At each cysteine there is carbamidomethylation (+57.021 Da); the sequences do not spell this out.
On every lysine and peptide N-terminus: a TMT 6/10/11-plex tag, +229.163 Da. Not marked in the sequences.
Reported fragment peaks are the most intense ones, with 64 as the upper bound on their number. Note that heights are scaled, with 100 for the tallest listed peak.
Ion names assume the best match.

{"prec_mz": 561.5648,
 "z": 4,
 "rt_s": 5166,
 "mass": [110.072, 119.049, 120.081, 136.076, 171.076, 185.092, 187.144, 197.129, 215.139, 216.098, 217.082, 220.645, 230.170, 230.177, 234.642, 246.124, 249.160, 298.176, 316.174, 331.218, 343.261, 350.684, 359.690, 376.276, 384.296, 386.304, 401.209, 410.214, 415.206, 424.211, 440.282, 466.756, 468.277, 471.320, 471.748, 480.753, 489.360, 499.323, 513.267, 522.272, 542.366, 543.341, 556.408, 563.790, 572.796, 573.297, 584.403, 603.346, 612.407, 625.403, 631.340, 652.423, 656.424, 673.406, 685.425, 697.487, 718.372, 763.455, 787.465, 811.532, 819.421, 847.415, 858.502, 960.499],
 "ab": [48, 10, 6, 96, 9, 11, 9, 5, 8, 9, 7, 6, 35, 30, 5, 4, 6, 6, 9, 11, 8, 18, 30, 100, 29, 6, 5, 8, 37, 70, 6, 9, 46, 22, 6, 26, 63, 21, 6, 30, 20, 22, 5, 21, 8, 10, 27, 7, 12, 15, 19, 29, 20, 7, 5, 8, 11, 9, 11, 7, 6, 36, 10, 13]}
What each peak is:
ion	m/z
y1+	376.276
y2+	489.360
y3+	652.423
b1+	331.218
b2+	468.277
b2++	234.642
b3+	631.340
b3++	316.174
b4+	718.372
b4++	359.690
b5+	847.415
b5++	424.211
b6+	960.499
b6++	480.753
y4-NH3+	763.455
b4-H2O++	350.684
b5-H2O++	415.206
b6-H2O++	471.748
b7-H2O++	522.272
b8-H2O++	572.796
a2+	440.282
a3+	603.346
a5+	819.421
internal LT-CO	187.144
internal LT-H2O	197.129
internal LT	215.139
internal SQ	216.098
internal SE	217.082
imm H	110.072
imm Y	136.076
whole tag	230.170
b8-H2O++ iso1	573.297
Candidate peptides: {"THYSELTTLTSQYIK": 0.99}
Precursor error: +2.2 ppm
Share of listed intensity explained: 68%
Backbone bonds with an ion: 9 of 14
Neutral mass: 2242.230 Da
Residues whose order the peaks leave open: T7-Q12

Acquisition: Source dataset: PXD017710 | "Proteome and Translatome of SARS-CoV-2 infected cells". Sampled organism(s): Homo sapiens. Sample details: run type: fraction series; material: cells; fraction: 7. Digestion was done with trypsin. For these measurements the instrument was Q Exactive HF and fragmentation was done by HCD.